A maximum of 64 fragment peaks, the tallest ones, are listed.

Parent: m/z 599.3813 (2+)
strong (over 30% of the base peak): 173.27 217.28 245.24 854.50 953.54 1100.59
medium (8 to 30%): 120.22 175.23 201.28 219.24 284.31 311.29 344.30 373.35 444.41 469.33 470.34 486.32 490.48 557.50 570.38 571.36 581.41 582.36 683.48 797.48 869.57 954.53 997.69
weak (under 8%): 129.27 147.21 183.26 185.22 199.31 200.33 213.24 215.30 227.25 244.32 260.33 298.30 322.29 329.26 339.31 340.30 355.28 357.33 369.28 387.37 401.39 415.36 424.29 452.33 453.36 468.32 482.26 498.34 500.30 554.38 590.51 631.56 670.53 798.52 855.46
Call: TVQAQILALLK, 90%
Mods: none
Matched intensity: 18%
Bonds covered: 8 of 10
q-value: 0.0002
Observed mass: 1196.748 Da
Residues whose order the peaks leave open: T1-V2, A4-Q5
Marked peaks: y1 (147.21), a2 (173.27), b2-H2O (183.26), b2 (201.28), y2 (260.33), b3-H2O (311.29), b3 (329.26), y3-H2O (355.28), y3 (373.35), y4 (444.41), a5 (500.30), y5 (557.50), parent-H2O++ (590.51), y6 (670.53), y8 (869.57), y9 (997.69)

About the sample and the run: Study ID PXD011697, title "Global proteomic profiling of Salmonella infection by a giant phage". Experimental condition: organism: Salmonella enterica serovar Typhimurium; material: cells; medium: M9CA medium with glucose. The digest was prepared with trypsin. Instrument used: Orbitrap Fusion Lumos. The fragment scans are low resolution (about ±0.5 m/z).